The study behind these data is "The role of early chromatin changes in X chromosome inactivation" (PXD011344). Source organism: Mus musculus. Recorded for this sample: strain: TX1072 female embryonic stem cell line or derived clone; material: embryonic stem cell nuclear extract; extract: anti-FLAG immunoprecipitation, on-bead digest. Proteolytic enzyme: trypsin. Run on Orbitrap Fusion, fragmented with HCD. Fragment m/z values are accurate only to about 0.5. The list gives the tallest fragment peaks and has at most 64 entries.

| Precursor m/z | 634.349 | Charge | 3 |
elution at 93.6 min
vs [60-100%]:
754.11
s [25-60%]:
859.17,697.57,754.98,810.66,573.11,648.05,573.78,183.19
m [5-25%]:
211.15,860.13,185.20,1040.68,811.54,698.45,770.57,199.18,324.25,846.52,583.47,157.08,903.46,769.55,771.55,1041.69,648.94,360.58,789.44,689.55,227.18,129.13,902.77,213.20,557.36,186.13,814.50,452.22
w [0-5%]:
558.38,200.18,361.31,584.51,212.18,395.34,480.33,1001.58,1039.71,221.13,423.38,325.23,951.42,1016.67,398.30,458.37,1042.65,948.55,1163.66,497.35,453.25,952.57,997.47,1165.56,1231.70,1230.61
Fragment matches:
- y1-H2O or a2, 157.08
- b2, 185.20
- b4, 395.34
- y14+++ or y4, 573.11
- y9++, 583.47
- y10++, 648.05
- y11++, 697.57
- y12++, 754.11
- y13++, 810.66
- b8-H2O, 846.52
- y14++, 859.17
- b11-H2O, 1163.66
- y9, 1165.56
Best match: LAPLLVEQCVDFIRER (confident)
Explained intensity: 49%; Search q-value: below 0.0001; From protein: Rho GTPase-activating protein 22 (Arhgap22, Q8BL80); Position in protein: 177-192; Organism: Mus musculus; Order taken from the database: L1-A2, Q8-R16